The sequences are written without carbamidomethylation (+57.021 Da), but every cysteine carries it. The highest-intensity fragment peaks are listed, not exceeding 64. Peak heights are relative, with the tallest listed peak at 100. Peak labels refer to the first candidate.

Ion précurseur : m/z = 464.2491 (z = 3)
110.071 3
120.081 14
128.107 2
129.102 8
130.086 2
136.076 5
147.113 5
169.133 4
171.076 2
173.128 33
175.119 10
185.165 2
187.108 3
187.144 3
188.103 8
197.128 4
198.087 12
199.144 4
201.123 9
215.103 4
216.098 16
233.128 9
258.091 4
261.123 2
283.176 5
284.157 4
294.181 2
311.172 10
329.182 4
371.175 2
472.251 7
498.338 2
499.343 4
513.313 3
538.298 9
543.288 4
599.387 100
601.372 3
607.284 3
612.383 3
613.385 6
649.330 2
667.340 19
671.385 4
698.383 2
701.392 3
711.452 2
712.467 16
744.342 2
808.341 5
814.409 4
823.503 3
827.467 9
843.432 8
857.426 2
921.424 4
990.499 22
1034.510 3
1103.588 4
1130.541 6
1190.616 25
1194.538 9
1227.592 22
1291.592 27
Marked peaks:
| m/z | ion |
|---|---|
| 173.13 | a2 |
| 1190.62 | y11 |
| 990.50 | y9 |
| 120.08 | F immonium |
| 175.12 | y1 |
| 201.12 | b2 |
| 188.10 | y3^2+ |
| 843.43 | y8 |
| 472.25 | y4 |
| 543.29 | y5 |
| 671.39 | y6 |
| 1103.59 | y10 |
Sequence: SLSIFGDKAPAER
Chance of being right: 0.99
Formula: C61H99N17O20; Calculated mass: 1389.7252 Da; Precursor error: +0.2 ppm; Share of listed intensity explained: 27%; Bond coverage: 9 of 12; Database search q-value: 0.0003; Order not fixed by the main ion series: S1-L2, G6-D7, A11-E12

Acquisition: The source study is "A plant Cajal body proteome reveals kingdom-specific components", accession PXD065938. Sample organism: Nicotiana benthamiana. Experimental condition: material: leaf nuclear fractions and isolated Cajal bodies; extract: fluorescence-activated sorted nuclei and particles, crosslink reversed; method: label-free, Orbitrap Exploris 480, top20 HCD; pooled peak list. Proteolysis: trypsin. Fragment peaks have been charge-reduced to 1+ wherever their charge could be determined.